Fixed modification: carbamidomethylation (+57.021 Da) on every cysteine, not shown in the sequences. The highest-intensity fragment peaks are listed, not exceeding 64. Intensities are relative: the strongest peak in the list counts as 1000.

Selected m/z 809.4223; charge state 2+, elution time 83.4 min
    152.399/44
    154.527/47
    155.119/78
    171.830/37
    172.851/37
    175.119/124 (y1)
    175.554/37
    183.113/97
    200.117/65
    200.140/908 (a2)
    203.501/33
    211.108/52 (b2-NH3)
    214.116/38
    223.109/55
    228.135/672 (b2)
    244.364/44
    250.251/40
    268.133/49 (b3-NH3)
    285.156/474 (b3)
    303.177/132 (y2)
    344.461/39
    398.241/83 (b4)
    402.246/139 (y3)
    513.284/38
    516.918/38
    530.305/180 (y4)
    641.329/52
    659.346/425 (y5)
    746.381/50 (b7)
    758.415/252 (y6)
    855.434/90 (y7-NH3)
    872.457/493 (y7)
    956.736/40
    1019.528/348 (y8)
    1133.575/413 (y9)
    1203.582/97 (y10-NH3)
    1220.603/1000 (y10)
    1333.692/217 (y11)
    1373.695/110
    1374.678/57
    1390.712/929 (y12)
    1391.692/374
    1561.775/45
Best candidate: NIGLSNFNVEQVQR (0.99)
Modifications: none
Cleavages seen: 12 of 13

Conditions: The study's record names Ramazzottius varieornatus and Hypsibius exemplaris. Experimental condition: material: storage cells; treatment: starved 48 h. Cleavage enzyme: trypsin. Instrument: Orbitrap Exploris 480; fragmentation: HCD.